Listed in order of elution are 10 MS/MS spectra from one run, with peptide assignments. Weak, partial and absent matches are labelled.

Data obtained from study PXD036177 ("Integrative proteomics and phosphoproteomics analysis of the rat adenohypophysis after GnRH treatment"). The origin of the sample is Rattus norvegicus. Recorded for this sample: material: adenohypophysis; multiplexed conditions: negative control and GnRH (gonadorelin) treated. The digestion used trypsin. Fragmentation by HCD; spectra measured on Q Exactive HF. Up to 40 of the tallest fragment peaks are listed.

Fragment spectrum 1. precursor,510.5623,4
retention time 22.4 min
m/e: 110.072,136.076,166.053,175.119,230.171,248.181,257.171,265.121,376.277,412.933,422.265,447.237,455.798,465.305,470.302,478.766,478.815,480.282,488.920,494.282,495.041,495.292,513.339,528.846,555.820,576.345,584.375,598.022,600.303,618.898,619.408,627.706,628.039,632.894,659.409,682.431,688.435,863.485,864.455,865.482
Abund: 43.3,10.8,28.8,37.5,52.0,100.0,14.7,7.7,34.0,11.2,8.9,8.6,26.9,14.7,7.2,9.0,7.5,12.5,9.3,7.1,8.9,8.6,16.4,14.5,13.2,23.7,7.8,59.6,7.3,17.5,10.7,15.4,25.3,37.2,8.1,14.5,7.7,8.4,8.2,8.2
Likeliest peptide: (+229.16)-VEQLK(+229.16)PYHAHK(+229.16) as its M+2 isotope (prob. 35%)
Measured neutral mass: 2038.220 Da (M+2 peak)
Assignments:
110.072  immonium H
136.076  immonium Y
230.171  whole tag
257.171  y2++
376.277  y1+
513.339  y2+
528.846  b5++
584.375  y3+

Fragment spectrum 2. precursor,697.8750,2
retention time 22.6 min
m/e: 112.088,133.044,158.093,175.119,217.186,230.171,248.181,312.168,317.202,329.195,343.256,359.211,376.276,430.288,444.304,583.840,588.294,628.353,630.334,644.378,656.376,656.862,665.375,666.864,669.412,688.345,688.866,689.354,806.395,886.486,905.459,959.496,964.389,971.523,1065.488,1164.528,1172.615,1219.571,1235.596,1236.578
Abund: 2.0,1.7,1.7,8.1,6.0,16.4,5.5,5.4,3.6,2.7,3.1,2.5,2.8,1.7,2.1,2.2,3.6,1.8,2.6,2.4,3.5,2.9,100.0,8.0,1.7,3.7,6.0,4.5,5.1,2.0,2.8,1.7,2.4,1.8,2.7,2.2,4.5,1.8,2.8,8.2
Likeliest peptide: (+229.16)-EATLNNSLM(+15.99)R as its M+1 isotope (prob. 50%)
Measured neutral mass: 1393.735 Da (M+1 peak)
Assignments:
112.088  immonium R-NH3
158.093  y1-NH3+
175.119  y1+
230.171  whole tag
359.211  b1+
644.378  b4+
665.375  precursor-CH4SO++
688.866  precursor-NH3++
959.496  b7+
971.523  y9-CH4SO+

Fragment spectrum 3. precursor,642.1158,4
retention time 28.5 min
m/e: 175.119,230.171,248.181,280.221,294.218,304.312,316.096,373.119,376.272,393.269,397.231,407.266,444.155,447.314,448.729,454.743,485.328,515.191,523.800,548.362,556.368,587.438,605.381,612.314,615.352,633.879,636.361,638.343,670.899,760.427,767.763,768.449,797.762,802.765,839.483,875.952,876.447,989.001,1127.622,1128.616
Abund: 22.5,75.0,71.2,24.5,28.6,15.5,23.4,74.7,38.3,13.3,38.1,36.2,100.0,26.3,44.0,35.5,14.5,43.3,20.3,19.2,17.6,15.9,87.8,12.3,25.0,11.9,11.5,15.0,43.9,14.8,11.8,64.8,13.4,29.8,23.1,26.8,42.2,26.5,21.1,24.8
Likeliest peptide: (+229.16)-K(+229.16)PEPSTLEISDDK(+229.16)C(+57.02)TR as its M+2 isotope (prob. 40%)
Measured neutral mass: 2564.434 Da (M+2 peak)
Assignments:
175.119  y1+
230.171  whole tag
294.218  b1++
397.231  y4++
407.266  b3++
454.743  y5++
587.438  b1+
612.314  y8++
670.899  b8++
875.952  y13++
876.447  y13++ isotope
989.001  y15++

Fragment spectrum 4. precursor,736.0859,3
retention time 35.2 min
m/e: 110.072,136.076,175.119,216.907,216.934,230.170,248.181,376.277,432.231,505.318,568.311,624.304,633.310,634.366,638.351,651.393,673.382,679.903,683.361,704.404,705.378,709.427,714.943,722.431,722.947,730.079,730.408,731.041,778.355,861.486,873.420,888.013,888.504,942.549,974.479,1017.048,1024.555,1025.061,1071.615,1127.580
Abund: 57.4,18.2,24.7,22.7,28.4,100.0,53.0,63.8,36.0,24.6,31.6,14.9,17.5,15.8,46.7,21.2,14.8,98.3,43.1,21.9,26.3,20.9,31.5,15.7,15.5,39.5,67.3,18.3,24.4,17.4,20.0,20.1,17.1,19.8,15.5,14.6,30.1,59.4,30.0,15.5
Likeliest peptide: (+229.16)-SDQW(+31.99)K(+229.16)PLNLEEK(+229.16) (prob. 90%)
Mods: a TMT 6/10/11-plex tag on the N-terminus, dioxidation on W4, a TMT 6/10/11-plex tag on K5 and a TMT 6/10/11-plex tag on K12 | Elemental formula: C90[13C]12H163N20[15N]3O30 | Matched intensity: 41% | Measured neutral mass: 2205.236 Da | Order not shown by the fragments: S1-D2, Q3-W4, P6-L7
Assignments:
230.170  whole tag
376.277  y1+
432.231  b2+
505.318  y2+
568.311  b5++
634.366  y3+
673.382  b7++
714.943  y8++
730.079  precursor-H2O+++
730.408  b8++
778.355  b4+
861.486  y5+
888.013  y10++
1071.615  y7+

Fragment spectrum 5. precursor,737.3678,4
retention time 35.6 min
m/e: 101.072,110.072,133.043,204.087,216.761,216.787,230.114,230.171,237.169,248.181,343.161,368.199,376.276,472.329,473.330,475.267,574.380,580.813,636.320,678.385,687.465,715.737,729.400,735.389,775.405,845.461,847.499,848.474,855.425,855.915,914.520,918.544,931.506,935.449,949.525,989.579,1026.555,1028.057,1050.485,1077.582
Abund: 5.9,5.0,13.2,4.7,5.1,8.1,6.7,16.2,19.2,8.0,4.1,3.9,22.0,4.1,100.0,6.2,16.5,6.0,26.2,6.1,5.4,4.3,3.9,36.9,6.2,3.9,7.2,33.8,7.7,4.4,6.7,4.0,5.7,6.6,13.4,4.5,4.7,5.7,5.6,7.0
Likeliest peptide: YNEVLTQC(+57.02)C(+57.02)TESDK(+229.16)AAC(+57.02)LTPK(+229.16) (prob. 90%)
Mods: carbamidomethylation on C8, carbamidomethylation on C9, a TMT 6/10/11-plex tag on K14, carbamidomethylation on C17 and a TMT 6/10/11-plex tag on K21 | Elemental formula: C118[13C]8H206N30[15N]2O42S3 | Matched intensity: 48% | Taxon: Rattus norvegicus | Measured neutral mass: 2945.442 Da | Order not shown by the fragments: Y1-K14
Assignments:
101.072  immonium Q
133.043  immonium C(cam)
230.171  whole tag
237.169  y2++
343.161  internal NEV
376.276  y1+
473.330  y2+
574.380  y3+
687.465  y4+
847.499  y5+
918.544  y6+
989.579  y7+
1050.485  b16++

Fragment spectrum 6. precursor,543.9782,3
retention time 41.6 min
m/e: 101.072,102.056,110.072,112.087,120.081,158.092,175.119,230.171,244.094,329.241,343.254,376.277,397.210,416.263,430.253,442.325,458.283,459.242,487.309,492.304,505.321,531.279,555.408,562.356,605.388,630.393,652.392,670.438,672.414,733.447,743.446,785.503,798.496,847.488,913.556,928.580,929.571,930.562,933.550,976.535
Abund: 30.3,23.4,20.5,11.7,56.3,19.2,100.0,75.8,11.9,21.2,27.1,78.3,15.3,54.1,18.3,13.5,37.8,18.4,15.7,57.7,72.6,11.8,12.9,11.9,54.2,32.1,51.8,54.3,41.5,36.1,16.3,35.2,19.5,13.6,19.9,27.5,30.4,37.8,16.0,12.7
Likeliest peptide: (+229.16)-VYLQNEFEK(+229.16) as its M+2 isotope (prob. 99%)
Mods: a TMT 6/10/11-plex tag on the N-terminus and a TMT 6/10/11-plex tag on K9 | Elemental formula: C70[13C]8H120N14[15N]2O21 | Matched intensity: 46% | Taxon: Rattus norvegicus | Measured neutral mass: 1628.913 Da (M+2 peak) | Order not shown by the fragments: none
Assignments:
101.072  immonium Q
102.056  immonium E
120.081  immonium F
230.171  whole tag
329.241  b1+
376.277  y1+
487.309  y2-H2O+
492.304  b2+
505.321  y2+
605.388  b3+
652.392  y3+
733.447  b4+
847.488  b5+
976.535  b6+

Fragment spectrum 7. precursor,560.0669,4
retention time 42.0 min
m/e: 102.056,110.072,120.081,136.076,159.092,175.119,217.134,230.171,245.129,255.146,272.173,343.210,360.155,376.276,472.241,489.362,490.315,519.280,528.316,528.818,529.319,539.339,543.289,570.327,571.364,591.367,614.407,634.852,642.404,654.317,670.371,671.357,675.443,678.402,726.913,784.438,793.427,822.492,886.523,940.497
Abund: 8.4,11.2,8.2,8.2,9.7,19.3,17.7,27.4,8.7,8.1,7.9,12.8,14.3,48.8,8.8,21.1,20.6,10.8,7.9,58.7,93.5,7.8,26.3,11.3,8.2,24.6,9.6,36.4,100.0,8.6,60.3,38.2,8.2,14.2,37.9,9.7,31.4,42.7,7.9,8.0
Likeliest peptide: (+229.16)-YK(+229.16)PYEEALLQAEAPR as its M+1 isotope (prob. 99%)
Mods: a TMT 6/10/11-plex tag on the N-terminus and a TMT 6/10/11-plex tag on K2 | Elemental formula: C97[13C]8H164N22[15N]2O29 | Matched intensity: 31% | Taxon: Rattus norvegicus | Measured neutral mass: 2236.238 Da (M+1 peak) | Order not shown by the fragments: Y1-E5, L9-Q10, A11-E12
Assignments:
102.056  immonium E
136.076  immonium Y
175.119  y1+
230.171  whole tag
255.146  y2-NH3+
272.173  y2+
343.210  y3+
543.289  y5+
570.327  b5++
634.852  b6++
654.317  y6-NH3+
670.371  b7++
726.913  b8++
784.438  y7+

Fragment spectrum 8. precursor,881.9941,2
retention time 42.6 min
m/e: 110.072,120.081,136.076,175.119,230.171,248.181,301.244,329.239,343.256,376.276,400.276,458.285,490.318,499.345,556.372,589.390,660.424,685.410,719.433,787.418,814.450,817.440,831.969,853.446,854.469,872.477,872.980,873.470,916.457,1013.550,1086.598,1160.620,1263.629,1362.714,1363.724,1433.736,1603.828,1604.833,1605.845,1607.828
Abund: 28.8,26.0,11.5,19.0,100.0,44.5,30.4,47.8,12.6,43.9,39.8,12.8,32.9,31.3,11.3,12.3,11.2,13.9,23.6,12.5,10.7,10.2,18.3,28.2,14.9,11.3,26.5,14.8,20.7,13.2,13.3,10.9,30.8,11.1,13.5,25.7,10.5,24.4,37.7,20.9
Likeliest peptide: (+229.16)-VAVGEEQAFLVNTR as its M+1 isotope (prob. 99%)
Mods: a TMT 6/10/11-plex tag on the N-terminus | Elemental formula: C75[13C]4H129N20[15N]O24 | Matched intensity: 51% | Taxon: Rattus norvegicus | Measured neutral mass: 1761.974 Da (M+1 peak) | Order not shown by the fragments: Q7-A8, L10-T13
Assignments:
120.081  immonium F
175.119  y1+
230.171  whole tag
301.244  a1+
329.239  b1+
400.276  b2+
499.345  b3+
556.372  b4+
685.410  b5+
814.450  b6+
872.477  precursor-H2O++
872.980  precursor-NH3++
1013.550  b8+
1160.620  b9+
1263.629  y11+
1362.714  y12+
1363.724  y12+ isotope
1433.736  y13+

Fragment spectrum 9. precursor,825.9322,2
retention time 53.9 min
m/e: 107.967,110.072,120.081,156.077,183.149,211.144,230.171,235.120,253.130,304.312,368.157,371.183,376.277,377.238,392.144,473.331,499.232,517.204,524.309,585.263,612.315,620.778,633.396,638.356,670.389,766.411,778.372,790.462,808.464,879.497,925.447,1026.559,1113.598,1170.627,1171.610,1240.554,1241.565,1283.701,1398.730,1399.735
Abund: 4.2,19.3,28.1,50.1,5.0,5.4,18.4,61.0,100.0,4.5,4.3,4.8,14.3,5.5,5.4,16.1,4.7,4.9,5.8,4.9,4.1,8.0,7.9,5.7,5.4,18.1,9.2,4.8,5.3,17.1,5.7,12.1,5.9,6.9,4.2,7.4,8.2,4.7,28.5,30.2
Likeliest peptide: (+229.16)-FFNQLFSGLDPH (prob. 99%)
Mods: a TMT 6/10/11-plex tag on the N-terminus | Elemental formula: C76[13C]4H112N17[15N]O20 | Matched intensity: 74% | Measured neutral mass: 1649.850 Da | Order not shown by the fragments: none
Assignments:
110.072  immonium H
120.081  immonium F
156.077  y1+
230.171  whole tag
235.120  y2-H2O+
253.130  y2+
368.157  y3+
377.238  b1+
524.309  b2+
638.356  b3+
766.411  b4+
879.497  b5+
1026.559  b6+
1113.598  b7+
1170.627  b8+
1283.701  b9+
1398.730  b10+
1399.735  b10+ isotope

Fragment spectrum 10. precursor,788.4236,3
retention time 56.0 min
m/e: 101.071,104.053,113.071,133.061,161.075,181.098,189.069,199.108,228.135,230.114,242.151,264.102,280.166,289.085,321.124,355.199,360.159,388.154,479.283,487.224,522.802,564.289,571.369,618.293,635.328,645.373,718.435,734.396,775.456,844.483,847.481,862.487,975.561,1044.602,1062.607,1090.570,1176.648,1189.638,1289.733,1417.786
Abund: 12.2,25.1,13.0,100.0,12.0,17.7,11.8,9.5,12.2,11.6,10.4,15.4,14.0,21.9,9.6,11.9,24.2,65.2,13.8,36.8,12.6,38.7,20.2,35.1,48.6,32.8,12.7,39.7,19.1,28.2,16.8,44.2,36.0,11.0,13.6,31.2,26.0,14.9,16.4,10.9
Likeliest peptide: (+229.16)-LLDFGSLSNLQVTQPTVGMN (prob. 99%)
Mods: a TMT 6/10/11-plex tag on the N-terminus | Elemental formula: C101[13C]4H172N25[15N]O33S | Matched intensity: 52% | Measured neutral mass: 2362.249 Da | Order not shown by the fragments: L1-D3, L7-S8, V12-Q14, P15-V17
Assignments:
101.071  immonium Q
104.053  immonium M
133.061  y1+
161.075  internal GM-CO
181.098  internal PT-H2O
189.069  internal GM
199.108  internal PT
228.135  internal NL
230.114  internal TQ
242.151  internal LQ
264.102  y2+
321.124  y3+
355.199  internal PTVG
571.369  b3+
618.293  y6+
718.435  b4+
775.456  b5+
844.483  b6-H2O+
862.487  b6+
1044.602  b8-H2O+
1062.607  b8+
1176.648  b9+
1289.733  b10+
1417.786  b11+